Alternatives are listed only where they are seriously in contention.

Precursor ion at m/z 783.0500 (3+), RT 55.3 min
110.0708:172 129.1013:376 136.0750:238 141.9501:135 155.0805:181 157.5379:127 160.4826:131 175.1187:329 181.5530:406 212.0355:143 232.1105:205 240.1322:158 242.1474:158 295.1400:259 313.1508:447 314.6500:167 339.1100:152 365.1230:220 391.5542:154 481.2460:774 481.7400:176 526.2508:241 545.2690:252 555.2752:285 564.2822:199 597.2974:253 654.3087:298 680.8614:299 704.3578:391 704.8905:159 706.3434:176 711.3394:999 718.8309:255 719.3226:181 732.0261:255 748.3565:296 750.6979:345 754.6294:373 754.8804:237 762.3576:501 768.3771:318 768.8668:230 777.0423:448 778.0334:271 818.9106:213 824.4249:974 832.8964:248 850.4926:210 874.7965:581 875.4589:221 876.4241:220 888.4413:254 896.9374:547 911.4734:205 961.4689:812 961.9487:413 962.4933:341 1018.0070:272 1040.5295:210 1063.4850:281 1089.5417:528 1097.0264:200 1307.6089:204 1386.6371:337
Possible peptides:
1. PGSALEKEVESMGAHLNAYSTR (almost certain, 99%)
Calculated monoisotopic mass: 2346.1274 Da | Bond coverage: 15 of 21 | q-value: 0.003 | Protein's organism: Homo sapiens | Order taken from the database: S3-A4, L5-E6, G13-A14, A18-T21
Peak labels: 110.0708 -> imm H; 136.0750 -> imm Y; 155.0805 -> b2; 175.1187 -> y1; 295.1400 -> b4-H2O; 313.1508 -> b4; 481.2460 -> y8^2+; 545.2690 -> y10^2+; 555.2752 -> b6; 564.2822 -> b11^2+; 597.2974 -> y5; 654.3087 -> y12^2+; 711.3394 -> y6; 718.8309 -> y13^2+; 750.6979 -> y21^3+; 762.3576 -> b15^2+; 768.3771 -> y14^2+; 777.0423 -> precursor-H2O^3+; 818.9106 -> b16^2+; 824.4249 -> y7; 832.8964 -> y15^2+; 896.9374 -> y16^2+; 911.4734 -> b9; 961.4689 -> y8; 1018.0070 -> y18^2+; 1040.5295 -> b10; 1089.5417 -> y10; 1097.0264 -> y20^2+; 1307.6089 -> y12; 1386.6371 -> b14

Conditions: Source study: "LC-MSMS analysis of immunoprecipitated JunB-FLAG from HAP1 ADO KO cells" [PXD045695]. Material from Homo sapiens was analysed. Sample details: strain: HAP1; material: cells; genotype: ADO knockout, transfected with JUNB-FLAG plasmid; health: chronic myelogenous leukemia derived cell line; treatment: non-targeting control siRNA; dose: 25 nM siRNA; medium: IMDM; extract: JUNB-FLAG immunoprecipitation (Flag-Trap), Arg-C digest. Instrument: Orbitrap Eclipse, HCD.